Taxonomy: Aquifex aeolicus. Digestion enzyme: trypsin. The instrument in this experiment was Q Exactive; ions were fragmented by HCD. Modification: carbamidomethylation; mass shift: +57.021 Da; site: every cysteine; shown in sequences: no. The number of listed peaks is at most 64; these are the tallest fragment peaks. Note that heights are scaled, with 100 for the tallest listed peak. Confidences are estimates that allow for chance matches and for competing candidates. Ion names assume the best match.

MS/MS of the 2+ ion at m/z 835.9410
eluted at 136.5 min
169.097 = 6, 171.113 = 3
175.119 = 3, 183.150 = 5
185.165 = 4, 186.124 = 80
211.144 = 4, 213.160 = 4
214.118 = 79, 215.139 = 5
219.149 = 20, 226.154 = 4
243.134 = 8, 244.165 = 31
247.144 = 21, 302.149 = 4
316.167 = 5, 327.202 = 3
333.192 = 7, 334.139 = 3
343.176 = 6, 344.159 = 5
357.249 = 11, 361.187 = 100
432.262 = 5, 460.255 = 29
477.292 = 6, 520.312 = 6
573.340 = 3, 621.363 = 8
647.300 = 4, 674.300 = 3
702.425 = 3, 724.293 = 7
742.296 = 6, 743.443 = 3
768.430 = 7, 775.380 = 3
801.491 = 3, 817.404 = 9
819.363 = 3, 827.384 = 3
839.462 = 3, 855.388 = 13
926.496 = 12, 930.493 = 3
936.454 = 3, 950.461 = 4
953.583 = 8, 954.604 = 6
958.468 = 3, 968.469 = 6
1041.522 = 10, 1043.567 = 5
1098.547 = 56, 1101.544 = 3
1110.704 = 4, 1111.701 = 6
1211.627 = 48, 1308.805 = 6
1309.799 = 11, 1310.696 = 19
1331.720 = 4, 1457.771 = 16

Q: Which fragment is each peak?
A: 171.113 IG internal, 183.150 LP-CO internal, 185.165 VI-CO internal, 186.124 a2, 211.144 LP internal, 213.160 VI internal, 214.118 b2, 219.149 VF-CO internal, 226.154 y2-H2O, 244.165 y2, 247.144 VF internal, 333.192 a3, 343.176 b3-H2O, 344.159 b3-NH3, 357.249 y3, 361.187 b3, 432.262 a4, 460.255 b4, 520.312 y4, 573.340 b5, 621.363 y5, 768.430 y6, 839.462 y7, 926.496 y8, 1041.522 y9, 1098.547 y10, 1211.627 y11, 1310.696 y12, 1457.771 y13

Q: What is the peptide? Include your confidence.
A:
1. NVFVIGDSAFTYLPK (confidence 99%)

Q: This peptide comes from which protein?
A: Sulfide dehydrogenase, flavoprotein subunit (fccB', O66600), residues 312 to 326.

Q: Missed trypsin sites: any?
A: There are none.

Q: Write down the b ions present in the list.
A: b2, b3, b4 and b5.